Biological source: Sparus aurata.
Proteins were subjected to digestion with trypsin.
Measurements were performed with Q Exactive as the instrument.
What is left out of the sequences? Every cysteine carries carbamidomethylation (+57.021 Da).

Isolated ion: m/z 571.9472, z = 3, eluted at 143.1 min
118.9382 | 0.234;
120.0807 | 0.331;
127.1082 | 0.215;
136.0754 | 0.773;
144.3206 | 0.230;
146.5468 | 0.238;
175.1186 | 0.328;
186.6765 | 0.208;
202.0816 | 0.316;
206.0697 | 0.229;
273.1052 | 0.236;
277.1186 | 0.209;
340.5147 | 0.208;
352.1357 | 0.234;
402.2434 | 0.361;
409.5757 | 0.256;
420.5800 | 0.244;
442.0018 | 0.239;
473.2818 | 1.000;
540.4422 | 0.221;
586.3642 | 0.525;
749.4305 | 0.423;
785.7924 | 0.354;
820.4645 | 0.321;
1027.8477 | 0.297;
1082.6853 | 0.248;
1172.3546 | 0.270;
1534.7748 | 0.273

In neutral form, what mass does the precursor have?
By the relation M = (m/z − 1.00728) × 3, M is 1712.820 Da.

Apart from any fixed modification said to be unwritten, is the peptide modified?
Negative.

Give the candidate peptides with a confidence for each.
SNIDGMFEAYIANLR, probability 0.99

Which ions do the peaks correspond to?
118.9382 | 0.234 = ?;
120.0807 | 0.331 = F immonium;
127.1082 | 0.215 = ?;
136.0754 | 0.773 = Y immonium;
144.3206 | 0.230 = ?;
146.5468 | 0.238 = ?;
175.1186 | 0.328 = y1;
186.6765 | 0.208 = ?;
202.0816 | 0.316 = b2;
206.0697 | 0.229 = ?;
273.1052 | 0.236 = ?;
277.1186 | 0.209 = internal-FE;
340.5147 | 0.208 = ?;
352.1357 | 0.234 = ?;
402.2434 | 0.361 = y3;
409.5757 | 0.256 = ?;
420.5800 | 0.244 = ?;
442.0018 | 0.239 = ?;
473.2818 | 1.000 = y4;
540.4422 | 0.221 = ?;
586.3642 | 0.525 = y5;
749.4305 | 0.423 = y6;
785.7924 | 0.354 = ?;
820.4645 | 0.321 = y7;
1027.8477 | 0.297 = ?;
1082.6853 | 0.248 = ?;
1172.3546 | 0.270 = ?;
1534.7748 | 0.273 = ?

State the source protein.
Keratin 4 (LOC115583917, A0A671XAX9), residues 155 to 169; number of other genes with the same peptide: 1.

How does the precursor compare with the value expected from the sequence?
A theoretical m/z of 571.9470 puts the error at +0.3 ppm.